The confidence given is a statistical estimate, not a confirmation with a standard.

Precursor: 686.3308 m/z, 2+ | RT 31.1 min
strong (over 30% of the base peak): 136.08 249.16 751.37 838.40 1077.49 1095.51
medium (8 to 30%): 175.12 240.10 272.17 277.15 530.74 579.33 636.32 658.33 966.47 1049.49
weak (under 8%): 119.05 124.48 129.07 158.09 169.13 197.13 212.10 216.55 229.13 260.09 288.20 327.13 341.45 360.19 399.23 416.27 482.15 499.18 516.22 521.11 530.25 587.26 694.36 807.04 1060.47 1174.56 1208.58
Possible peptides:
1. YITQN[Deamidated]GDYQLR, 0.85
2. YITQ[Deamidated]NGDYQLR, 0.10
Calculated monoisotopic mass: 1370.6466 Da; Backbone bonds with an ion: 8 of 10; From protein: AP-1 complex subunit mu-1 (AP1M1, Q9BXS5); Position in protein: 411-421; Taxon: Homo sapiens; Residues the ladder does not order: T3-N5
Fragment annotation under the best match:
- immonium Y, 136.08
- y1-NH3, 158.09
- y1, 175.12
- a2, 249.16
- b2, 277.15
- y2, 288.20
- b3-H2O, 360.19
- y3-NH3, 399.23
- y3, 416.27
- y4, 579.33
- y5, 694.36
- y6, 751.37
- y9-H2O, 1077.49
- y9, 1095.51
- y10, 1208.58

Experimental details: The analysed material came from Homo sapiens. Enzyme used for proteolysis: trypsin. The method of fragmentation was HCD.